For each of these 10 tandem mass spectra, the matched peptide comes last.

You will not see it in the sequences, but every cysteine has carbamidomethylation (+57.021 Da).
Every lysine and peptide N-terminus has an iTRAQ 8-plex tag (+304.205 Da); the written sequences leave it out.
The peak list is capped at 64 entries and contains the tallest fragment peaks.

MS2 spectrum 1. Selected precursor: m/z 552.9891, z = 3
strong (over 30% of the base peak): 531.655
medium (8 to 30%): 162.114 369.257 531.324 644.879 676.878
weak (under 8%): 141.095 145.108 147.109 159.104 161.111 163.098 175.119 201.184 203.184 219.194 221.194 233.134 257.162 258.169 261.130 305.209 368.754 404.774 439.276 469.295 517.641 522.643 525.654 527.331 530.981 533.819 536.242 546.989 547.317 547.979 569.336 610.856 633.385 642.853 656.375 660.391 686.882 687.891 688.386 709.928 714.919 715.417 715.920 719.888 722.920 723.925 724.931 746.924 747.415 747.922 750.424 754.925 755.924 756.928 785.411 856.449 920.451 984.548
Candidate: KAEEAM(ox)VVR
Confidence in the match: probable, 90%
Intensity explained: 50% | Precursor neutral mass: 1655.945 Da
Peak annotations: 175.119 = y1; 257.162 = y2-NH3; 305.209 = whole tag; 369.257 = b1(2+); 404.774 = b2(2+); 469.295 = b3(2+); 531.655 = prec-CH4SO(3+); 533.819 = b4(2+); 546.989 = prec-H2O(3+); 547.317 = prec-NH3(3+); 569.336 = b5(2+); 642.853 = b6(2+); 785.411 = y7-CH4SO; 856.449 = y8-CH4SO; 920.451 = y8

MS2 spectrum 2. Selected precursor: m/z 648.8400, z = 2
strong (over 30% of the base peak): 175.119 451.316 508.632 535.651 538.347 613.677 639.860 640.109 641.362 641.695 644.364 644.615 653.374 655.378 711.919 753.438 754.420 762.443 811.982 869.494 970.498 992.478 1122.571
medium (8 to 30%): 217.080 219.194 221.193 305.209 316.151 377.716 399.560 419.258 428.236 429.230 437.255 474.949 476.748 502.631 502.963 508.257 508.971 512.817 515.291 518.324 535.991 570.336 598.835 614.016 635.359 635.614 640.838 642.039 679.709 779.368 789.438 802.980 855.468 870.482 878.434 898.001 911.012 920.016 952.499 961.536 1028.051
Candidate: NVAAEFADR
Confidence in the match: probable, 90%
Intensity explained: 10% | Precursor neutral mass: 1295.665 Da
Peak annotations: 175.119 = y1; 419.258 = b1; 508.257 = y4; 518.324 = b2; 779.368 = y7; 789.438 = b5; 878.434 = y8; 1122.571 = b8

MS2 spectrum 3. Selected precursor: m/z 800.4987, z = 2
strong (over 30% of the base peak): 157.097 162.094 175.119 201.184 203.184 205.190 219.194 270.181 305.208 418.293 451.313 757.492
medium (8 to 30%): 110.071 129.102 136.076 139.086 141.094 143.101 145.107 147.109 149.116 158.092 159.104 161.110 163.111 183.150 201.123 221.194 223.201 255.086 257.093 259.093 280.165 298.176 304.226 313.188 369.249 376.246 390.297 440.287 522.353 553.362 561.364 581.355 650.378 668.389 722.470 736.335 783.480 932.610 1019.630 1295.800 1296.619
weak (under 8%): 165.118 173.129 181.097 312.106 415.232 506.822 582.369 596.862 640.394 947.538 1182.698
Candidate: LYSPISLAK
Confidence in the match: secure, 99%
Intensity explained: 27% | Precursor neutral mass: 1598.983 Da
Peak annotations: 136.076 = Y immonium; 280.165 = int SPI-H2O; 298.176 = int SPI; 390.297 = a1; 418.293 = b1; 451.313 = y1; 522.353 = y2; 553.362 = a2; 581.355 = b2; 640.394 = a3; 650.378 = b3-H2O; 668.389 = b3; 722.470 = y4; 932.610 = y6; 947.538 = b6-H2O; 1019.630 = y7; 1182.698 = y8

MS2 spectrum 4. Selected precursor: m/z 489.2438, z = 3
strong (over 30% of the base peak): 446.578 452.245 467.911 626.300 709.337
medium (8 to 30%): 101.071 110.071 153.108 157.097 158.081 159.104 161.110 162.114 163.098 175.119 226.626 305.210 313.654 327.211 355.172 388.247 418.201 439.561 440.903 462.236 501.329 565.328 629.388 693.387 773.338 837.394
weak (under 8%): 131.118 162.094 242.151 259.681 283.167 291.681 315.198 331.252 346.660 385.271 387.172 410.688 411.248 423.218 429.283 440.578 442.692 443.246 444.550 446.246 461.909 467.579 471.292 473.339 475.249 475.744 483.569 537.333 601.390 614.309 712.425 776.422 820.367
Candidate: M(ox)LQM(ox)HANER
Confidence in the match: secure, 99%
Intensity explained: 46% | Precursor neutral mass: 1464.710 Da
Peak annotations: 101.071 = Q immonium; 110.071 = H immonium; 175.119 = y1; 305.210 = whole tag; 313.654 = y5(2+); 355.172 = y6-CH4SO(2+); 387.172 = y6(2+); 418.201 = y3; 442.692 = y7-NH3(2+); 452.245 = b1; 467.911 = prec-CH4SO(3+); 483.569 = prec-NH3(3+); 537.333 = a2; 565.328 = b2; 626.300 = y5; 629.388 = b3-CH4SO; 693.387 = b3; 709.337 = y6-CH4SO; 773.338 = y6; 776.422 = b4-CH4SO; 837.394 = y7-CH4SO

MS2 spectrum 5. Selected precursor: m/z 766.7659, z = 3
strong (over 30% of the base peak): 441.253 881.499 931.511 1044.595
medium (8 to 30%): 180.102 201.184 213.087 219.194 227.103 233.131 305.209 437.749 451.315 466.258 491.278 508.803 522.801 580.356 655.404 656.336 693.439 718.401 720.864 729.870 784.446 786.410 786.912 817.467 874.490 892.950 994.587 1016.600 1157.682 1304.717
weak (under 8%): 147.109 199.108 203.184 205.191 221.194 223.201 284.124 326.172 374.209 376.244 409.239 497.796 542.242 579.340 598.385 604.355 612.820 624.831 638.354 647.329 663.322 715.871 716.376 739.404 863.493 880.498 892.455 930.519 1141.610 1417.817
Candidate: ADLNVGGILM(ox)LPEGFK
Confidence in the match: secure, 99%
Intensity explained: 60% | Precursor neutral mass: 2297.276 Da
Peak annotations: 199.108 = int PE-CO; 227.103 = int PE; 284.124 = int PEG; 305.209 = whole tag; 374.209 = int ILM(ox); 376.244 = b1; 441.253 = y5(2+); 451.315 = y1; 491.278 = b2; 497.796 = y6(2+); 598.385 = y2; 604.355 = b3; 655.404 = y3; 718.401 = b4; 784.446 = y4; 817.467 = b5; 863.493 = y5-H2O; 874.490 = b6; 881.499 = y5; 931.511 = b7; 994.587 = y6; 1016.600 = a8; 1044.595 = b8; 1141.610 = y7; 1157.682 = b9; 1304.717 = b10

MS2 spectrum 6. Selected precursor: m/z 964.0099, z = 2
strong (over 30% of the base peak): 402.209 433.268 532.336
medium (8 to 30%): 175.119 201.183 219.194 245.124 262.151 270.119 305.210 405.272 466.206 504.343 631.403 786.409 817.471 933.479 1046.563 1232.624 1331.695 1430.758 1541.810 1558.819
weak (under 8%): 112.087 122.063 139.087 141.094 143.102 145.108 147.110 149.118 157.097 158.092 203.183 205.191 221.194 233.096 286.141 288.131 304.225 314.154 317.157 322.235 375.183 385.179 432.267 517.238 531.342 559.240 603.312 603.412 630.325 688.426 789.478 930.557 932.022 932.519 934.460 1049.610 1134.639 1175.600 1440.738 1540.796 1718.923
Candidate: QVVGELFGVIDGM(ox)SR
Confidence in the match: secure, 99%
Intensity explained: 71% | Precursor neutral mass: 1926.005 Da
Peak annotations: 112.087 = R-NH3 immonium; 158.092 = y1-NH3; 175.119 = y1; 245.124 = y2-NH3; 262.151 = y2; 286.141 = int VGE; 305.210 = whole tag; 402.209 = y4-CH4SO; 405.272 = a1; 433.268 = b1; 466.206 = y4; 504.343 = a2; 517.238 = y5-CH4SO; 532.336 = b2; 603.412 = a3; 631.403 = b3; 688.426 = b4; 786.409 = y8-CH4SO; 789.478 = a5; 817.471 = b5; 930.557 = b6; 933.479 = y9-CH4SO; 1046.563 = y10-CH4SO; 1134.639 = b8; 1175.600 = y11-CH4SO; 1232.624 = y12-CH4SO; 1331.695 = y13-CH4SO; 1430.758 = y14-CH4SO

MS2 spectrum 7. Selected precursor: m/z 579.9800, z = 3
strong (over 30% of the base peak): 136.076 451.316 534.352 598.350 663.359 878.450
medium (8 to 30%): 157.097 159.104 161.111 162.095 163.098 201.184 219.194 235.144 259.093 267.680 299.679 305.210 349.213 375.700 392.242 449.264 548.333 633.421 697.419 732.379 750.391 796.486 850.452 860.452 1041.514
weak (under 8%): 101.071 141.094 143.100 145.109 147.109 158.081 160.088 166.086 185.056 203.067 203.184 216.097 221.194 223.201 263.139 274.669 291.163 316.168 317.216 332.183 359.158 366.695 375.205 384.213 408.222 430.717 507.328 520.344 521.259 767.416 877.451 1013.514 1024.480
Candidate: SGVDSQYVM(ox)K
Confidence in the match: secure, 99%
Intensity explained: 73% | Precursor neutral mass: 1736.918 Da
Peak annotations: 101.071 = Q immonium; 136.076 = Y immonium; 157.097 = int GV; 185.056 = int DS-H2O; 203.067 = int DS; 216.097 = int SQ; 235.144 = int YV-CO; 263.139 = int YV; 267.680 = y2-CH4SO(2+); 291.163 = y2-NH3(2+); 299.679 = y2(2+); 305.210 = whole tag; 317.216 = y3-CH4SO(2+); 349.213 = y3(2+); 392.242 = b1; 449.264 = b2; 451.316 = y1; 534.352 = y2-CH4SO; 548.333 = b3; 598.350 = y2; 633.421 = y3-CH4SO; 663.359 = b4; 697.419 = y3; 732.379 = b5-H2O; 750.391 = b5; 796.486 = y4-CH4SO; 850.452 = a6; 878.450 = b6; 1013.514 = a7; 1024.480 = b7-NH3; 1041.514 = b7

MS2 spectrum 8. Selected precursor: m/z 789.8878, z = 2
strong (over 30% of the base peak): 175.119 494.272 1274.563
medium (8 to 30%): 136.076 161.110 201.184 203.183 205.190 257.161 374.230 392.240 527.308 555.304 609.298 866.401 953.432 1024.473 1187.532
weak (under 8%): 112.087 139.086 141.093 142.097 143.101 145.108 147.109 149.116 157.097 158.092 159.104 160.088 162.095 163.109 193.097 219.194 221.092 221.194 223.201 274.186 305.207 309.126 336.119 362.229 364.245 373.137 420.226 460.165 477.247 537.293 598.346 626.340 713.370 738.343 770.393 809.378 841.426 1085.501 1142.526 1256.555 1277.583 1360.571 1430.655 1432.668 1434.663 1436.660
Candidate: SYASGAEDGYVR
Confidence in the match: secure, 99%
Intensity explained: 62% | Precursor neutral mass: 1577.761 Da
Peak annotations: 112.087 = R-NH3 immonium; 136.076 = Y immonium; 158.092 = y1-NH3; 175.119 = y1; 193.097 = int GY-CO; 221.092 = int GY; 257.161 = y2-NH3; 274.186 = y2; 336.119 = int DGY; 364.245 = a1; 373.137 = int GAED; 392.240 = b1; 420.226 = y3-NH3; 477.247 = y4-NH3; 494.272 = y4; 527.308 = a2; 537.293 = b2-H2O; 555.304 = b2; 598.346 = a3; 609.298 = y5; 626.340 = b3; 713.370 = b4; 738.343 = y6; 770.393 = b5; 809.378 = y7; 841.426 = b6; 866.401 = y8; 953.432 = y9; 1024.473 = y10; 1085.501 = b8; 1142.526 = b9; 1187.532 = y11

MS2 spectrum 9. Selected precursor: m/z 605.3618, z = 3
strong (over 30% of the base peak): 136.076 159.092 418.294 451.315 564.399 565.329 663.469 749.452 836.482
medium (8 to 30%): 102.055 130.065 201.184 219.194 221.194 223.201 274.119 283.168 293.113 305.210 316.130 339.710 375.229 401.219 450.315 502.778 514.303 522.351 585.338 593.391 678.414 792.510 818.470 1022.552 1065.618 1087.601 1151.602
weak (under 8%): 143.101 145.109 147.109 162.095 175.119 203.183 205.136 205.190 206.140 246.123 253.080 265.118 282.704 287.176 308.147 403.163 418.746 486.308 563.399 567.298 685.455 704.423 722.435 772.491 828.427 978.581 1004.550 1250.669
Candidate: IM(ox)IASWEVLK
Confidence in the match: secure, 99%
Intensity explained: 59% | Precursor neutral mass: 1813.064 Da
Peak annotations: 102.055 = E immonium; 159.092 = W immonium; 246.123 = int SW-CO; 274.119 = int SW; 282.704 = y2(2+); 305.210 = whole tag; 316.130 = int WE; 418.294 = b1; 451.315 = y1; 564.399 = y2; 565.329 = b2; 663.469 = y3; 678.414 = b3; 685.455 = b4-CH4SO; 749.452 = b4; 792.510 = y4; 818.470 = b5-H2O; 836.482 = b5; 978.581 = y5; 1004.550 = b6-H2O; 1022.552 = b6; 1065.618 = y6; 1087.601 = b7-CH4SO; 1151.602 = b7; 1250.669 = b8

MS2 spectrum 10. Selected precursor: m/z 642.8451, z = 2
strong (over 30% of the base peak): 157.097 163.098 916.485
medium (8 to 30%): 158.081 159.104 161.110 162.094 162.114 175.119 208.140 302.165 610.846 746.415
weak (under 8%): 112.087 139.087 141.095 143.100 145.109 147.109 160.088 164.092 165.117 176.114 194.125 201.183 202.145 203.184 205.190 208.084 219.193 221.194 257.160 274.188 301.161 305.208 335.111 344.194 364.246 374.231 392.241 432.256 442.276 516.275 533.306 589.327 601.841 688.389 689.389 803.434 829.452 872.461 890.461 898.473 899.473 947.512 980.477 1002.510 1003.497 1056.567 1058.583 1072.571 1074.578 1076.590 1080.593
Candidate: SM(ox)GGVTASVR
Confidence in the match: probable, 90%
Intensity explained: 15% | Precursor neutral mass: 1283.676 Da
Peak annotations: 112.087 = R-NH3 immonium; 175.119 = y1; 257.160 = y2-NH3; 274.188 = y2; 344.194 = y3-NH3; 364.246 = a1; 392.241 = b1; 432.256 = y4; 516.275 = y5-NH3; 533.306 = y5; 589.327 = b4-CH4SO; 610.846 = prec-CH4SO(2+); 688.389 = b5-CH4SO; 689.389 = y7; 746.415 = y8; 829.452 = y9-CH4SO; 947.512 = b8-CH4SO

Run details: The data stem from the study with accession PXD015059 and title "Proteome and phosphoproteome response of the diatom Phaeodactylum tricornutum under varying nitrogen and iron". Taxon: Phaeodactylum tricornutum. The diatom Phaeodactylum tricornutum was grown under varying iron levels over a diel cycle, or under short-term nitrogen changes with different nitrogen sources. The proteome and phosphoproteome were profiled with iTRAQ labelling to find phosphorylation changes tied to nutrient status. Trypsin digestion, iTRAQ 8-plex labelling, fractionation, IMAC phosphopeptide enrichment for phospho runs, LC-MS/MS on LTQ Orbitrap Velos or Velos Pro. Digestion protease: trypsin. Mass spectrometer: LTQ Orbitrap Velos.